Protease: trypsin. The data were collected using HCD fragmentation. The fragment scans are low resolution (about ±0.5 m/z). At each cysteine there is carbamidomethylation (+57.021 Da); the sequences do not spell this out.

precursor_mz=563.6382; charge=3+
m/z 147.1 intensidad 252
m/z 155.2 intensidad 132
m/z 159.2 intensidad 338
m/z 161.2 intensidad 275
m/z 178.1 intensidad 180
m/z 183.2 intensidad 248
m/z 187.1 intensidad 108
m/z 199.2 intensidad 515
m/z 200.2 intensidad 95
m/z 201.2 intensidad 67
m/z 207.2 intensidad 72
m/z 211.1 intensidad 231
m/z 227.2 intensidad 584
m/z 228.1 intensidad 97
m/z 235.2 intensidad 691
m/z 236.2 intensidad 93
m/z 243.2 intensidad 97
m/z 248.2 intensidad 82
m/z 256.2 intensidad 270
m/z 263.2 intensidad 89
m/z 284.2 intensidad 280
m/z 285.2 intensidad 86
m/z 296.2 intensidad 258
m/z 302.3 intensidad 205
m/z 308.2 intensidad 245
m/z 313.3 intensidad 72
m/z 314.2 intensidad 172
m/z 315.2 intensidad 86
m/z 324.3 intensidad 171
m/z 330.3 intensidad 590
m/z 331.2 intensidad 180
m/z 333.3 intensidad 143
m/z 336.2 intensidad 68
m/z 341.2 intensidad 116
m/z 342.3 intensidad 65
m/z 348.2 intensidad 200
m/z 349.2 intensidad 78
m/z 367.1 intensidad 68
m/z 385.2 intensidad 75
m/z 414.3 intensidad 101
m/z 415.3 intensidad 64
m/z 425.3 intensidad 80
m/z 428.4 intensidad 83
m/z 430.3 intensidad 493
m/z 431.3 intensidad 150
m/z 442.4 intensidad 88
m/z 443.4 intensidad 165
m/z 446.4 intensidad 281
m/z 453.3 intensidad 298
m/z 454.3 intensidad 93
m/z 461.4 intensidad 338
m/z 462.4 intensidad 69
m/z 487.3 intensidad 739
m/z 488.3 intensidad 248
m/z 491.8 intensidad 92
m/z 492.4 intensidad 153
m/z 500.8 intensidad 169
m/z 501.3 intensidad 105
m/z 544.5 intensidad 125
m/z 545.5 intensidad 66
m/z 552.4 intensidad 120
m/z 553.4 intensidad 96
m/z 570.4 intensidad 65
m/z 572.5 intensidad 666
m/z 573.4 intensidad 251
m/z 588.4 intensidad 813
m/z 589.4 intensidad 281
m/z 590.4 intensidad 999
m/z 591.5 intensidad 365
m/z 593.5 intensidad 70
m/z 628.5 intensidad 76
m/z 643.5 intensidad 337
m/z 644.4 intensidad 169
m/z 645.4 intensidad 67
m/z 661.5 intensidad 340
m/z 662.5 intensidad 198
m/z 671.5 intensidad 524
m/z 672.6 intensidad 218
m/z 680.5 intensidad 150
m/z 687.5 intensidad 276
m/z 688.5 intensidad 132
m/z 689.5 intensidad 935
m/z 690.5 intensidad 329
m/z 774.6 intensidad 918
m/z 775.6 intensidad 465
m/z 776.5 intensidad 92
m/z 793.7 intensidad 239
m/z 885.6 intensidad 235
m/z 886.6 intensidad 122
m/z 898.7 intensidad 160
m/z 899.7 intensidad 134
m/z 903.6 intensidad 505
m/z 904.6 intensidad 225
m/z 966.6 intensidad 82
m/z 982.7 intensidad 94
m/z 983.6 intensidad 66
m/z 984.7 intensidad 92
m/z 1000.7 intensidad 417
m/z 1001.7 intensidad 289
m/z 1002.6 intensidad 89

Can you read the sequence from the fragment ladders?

The precursor ion (m/z 563.6382, charge 3+) has a neutral mass of 1687.893 Da.

Series: y; read from: C-terminus; start: water plus a proton (19.018):
y1 147.1: +128.1 = K/Q
y2 333.3: +186.2 = W
y3 430.3: +97.0 = P
y4 487.3: +57.0 = G
y5 588.4: +101.1 = T
y6 687.5: +99.1 = V
y7 774.6: +87.1 = S
y8 903.6: +129.0 = E
y9 1000.7: +97.1 = P
Going from the last y ion to the whole peptide (MH+): 688.2 = residues left unassigned

The b series is read from the N-terminus and starts from a proton (1.007):
b2 235.2: +234.2 = a gap that fits A + Y, or F + S, or H + P, or M(+15.99) + S (order open)
b3 348.2: +113.0 = L/I
b4 461.4: +113.2 = L/I
b5 590.4: +129.0 = E
b6 689.5: +99.1 = V

That gives <gap 234.2>LLEVPESVTGPW(K/Q); these steps do not settle the rest. I and L are not distinguished.

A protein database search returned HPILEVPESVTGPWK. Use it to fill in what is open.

Gap 234.2 -> HP (234.112)
Calculated mass 1687.893 Da; observed 1687.893 Da.

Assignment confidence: near certain, 99%
Peak identities:
y1 147.1
imm W 159.2
a2 207.2
b2 235.2
b3-H2O 330.3
y2 333.3
b3 348.2
y3 430.3
y3 13C 431.3
b4-H2O or y8-H2O 2+ 443.4
b4 461.4
b4 13C 462.4
y4 487.3
y4 13C 488.3
y9 2+ 500.8
y5-H2O 570.4
b5-H2O 572.5
b5-H2O 13C 573.4
y5 588.4
y5 13C 589.4
b5 590.4
b5 13C 591.5
y12 2+ or b6-H2O 671.5
y6 687.5
y6 13C 688.5
b6 689.5
b6 13C 690.5
y7 774.6
y7 13C 775.6
y8 903.6
y8 13C 904.6
b9-H2O 984.7
y9 1000.7
y9 13C 1001.7